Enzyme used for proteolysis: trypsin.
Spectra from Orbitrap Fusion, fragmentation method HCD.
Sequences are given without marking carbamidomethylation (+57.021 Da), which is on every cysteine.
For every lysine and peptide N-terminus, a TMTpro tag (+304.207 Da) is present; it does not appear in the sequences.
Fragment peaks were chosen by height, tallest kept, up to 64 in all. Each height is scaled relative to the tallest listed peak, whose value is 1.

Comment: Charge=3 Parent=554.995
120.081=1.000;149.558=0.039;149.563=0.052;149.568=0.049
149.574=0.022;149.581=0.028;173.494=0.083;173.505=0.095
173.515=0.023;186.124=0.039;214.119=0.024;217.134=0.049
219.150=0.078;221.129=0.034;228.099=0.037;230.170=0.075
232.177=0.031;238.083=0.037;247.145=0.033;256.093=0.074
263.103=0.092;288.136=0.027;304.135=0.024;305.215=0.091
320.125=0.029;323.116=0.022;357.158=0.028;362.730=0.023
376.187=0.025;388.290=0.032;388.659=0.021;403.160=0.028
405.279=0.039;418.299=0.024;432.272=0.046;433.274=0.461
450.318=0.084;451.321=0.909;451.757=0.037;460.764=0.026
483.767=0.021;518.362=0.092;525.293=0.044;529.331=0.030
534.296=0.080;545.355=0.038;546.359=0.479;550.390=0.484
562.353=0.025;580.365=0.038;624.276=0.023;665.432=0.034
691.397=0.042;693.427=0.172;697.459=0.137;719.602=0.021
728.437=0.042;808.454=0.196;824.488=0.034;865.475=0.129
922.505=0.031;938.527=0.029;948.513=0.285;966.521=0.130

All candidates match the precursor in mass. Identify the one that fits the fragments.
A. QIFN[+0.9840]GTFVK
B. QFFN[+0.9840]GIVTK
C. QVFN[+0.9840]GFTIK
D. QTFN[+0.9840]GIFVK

A; QIFN[+0.9840]GTFVK.

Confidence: 0.99
Peak labels:
  451.321 y(1)
  550.390 y(2)
  697.459 y(3)
  433.274 b(1)
  546.359 b(2)
  693.427 b(3)
  808.454 b(4)
  865.475 b(5)
  966.521 b(6)
  529.331 b(2)-NH3
  948.513 b(6)-H2O
  405.279 a(1)
  518.362 a(2)
  665.432 a(3)
  938.527 a(6)
  219.150 internal-FV-CO
  247.145 internal-FV
  263.103 internal-FN[+0.9840]
  320.125 internal-FN[+0.9840]G
  376.187 internal-IFN[+0.9840]
  120.081 F immonium
  305.215 whole tag